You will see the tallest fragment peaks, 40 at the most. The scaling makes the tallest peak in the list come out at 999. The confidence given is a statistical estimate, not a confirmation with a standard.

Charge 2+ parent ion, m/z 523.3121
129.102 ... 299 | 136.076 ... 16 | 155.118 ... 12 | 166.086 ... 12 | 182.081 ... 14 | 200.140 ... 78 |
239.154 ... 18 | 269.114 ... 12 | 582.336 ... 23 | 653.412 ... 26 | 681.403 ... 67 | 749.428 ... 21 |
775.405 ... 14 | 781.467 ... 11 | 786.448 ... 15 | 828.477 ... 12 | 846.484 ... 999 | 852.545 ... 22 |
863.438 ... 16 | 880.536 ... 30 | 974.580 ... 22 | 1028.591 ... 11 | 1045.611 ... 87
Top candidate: AKPTRLNVF, firm
Mods: none; Chemical formula: C48H80N14O12; Matched intensity: 75%; Protein match: Heterogeneous nuclear ribonucleoprotein L (HNRNPL, P14866); Residues: 268-276; Species: Homo sapiens; Neutral mass: 1044.610 Da; Residues whose order the peaks leave open: T4-N7
Fragment ions:
129.102 ... 299 = n/a | 136.076 ... 16 = n/a | 155.118 ... 12 = n/a | 166.086 ... 12 = y1 | 182.081 ... 14 = n/a | 200.140 ... 78 = b2 |
239.154 ... 18 = n/a | 269.114 ... 12 = n/a | 582.336 ... 23 = PTRLN internal | 653.412 ... 26 = n/a | 681.403 ... 67 = PTRLNV internal | 749.428 ... 21 = y6 |
775.405 ... 14 = n/a | 781.467 ... 11 = b7 | 786.448 ... 15 = n/a | 828.477 ... 12 = y7-H2O | 846.484 ... 999 = y7 | 852.545 ... 22 = a8 |
863.438 ... 16 = n/a | 880.536 ... 30 = b8 | 974.580 ... 22 = y8 | 1028.591 ... 11 = n/a | 1045.611 ... 87 = prec

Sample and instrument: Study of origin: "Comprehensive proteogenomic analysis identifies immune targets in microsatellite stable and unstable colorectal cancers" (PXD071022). Organism of origin: Homo sapiens. Sample conditions: material: primary tumor tissue (colon); clinical group: colorectal adenocarcinoma; extract: HLA class I peptides (W6/32 immunoprecipitation). Undigested sample; no protease applied. Acquisition was done on Orbitrap Ascend.